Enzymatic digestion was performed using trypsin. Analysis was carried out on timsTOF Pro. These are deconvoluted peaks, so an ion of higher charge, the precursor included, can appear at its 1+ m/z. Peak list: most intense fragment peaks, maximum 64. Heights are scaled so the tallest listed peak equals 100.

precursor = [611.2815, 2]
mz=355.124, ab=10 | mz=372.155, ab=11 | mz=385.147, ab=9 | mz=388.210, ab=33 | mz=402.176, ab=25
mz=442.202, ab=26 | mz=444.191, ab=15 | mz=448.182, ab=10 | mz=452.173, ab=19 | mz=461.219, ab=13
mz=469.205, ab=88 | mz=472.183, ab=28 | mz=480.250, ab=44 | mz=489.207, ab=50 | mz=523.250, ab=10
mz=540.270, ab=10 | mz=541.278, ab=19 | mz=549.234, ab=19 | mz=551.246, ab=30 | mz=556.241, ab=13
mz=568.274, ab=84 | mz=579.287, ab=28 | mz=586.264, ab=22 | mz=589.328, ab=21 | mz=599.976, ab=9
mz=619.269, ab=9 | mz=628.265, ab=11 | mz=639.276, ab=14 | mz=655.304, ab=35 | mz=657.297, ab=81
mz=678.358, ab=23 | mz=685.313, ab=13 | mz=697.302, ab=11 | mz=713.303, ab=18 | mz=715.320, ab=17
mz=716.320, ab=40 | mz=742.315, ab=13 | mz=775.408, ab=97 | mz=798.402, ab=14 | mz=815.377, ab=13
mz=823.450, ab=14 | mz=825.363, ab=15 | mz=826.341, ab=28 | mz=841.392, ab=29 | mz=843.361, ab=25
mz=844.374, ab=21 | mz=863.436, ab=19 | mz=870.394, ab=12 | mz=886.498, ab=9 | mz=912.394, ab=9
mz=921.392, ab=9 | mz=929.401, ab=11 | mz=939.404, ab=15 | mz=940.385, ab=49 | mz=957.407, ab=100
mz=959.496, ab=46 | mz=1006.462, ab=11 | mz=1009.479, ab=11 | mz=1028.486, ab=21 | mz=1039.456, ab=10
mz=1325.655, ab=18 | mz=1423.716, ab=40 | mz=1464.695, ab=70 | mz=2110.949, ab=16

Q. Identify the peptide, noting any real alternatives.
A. TNWSPAGENVF
Match confidence: near certain

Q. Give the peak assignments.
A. 385.147 = b3-NH3 | 402.176 = b3 | 469.205 = internal PAGEN | 472.183 = b4-NH3 | 489.207 = b4 | 568.274 = internal PAGENV | 586.264 = b5 | 619.269 = y6-NH3 | 657.297 = b6 | 716.320 = y7-NH3 | 826.341 = b8-NH3 | 843.361 = b8 | 940.385 = b9-NH3 | 957.407 = b9 | 1006.462 = y9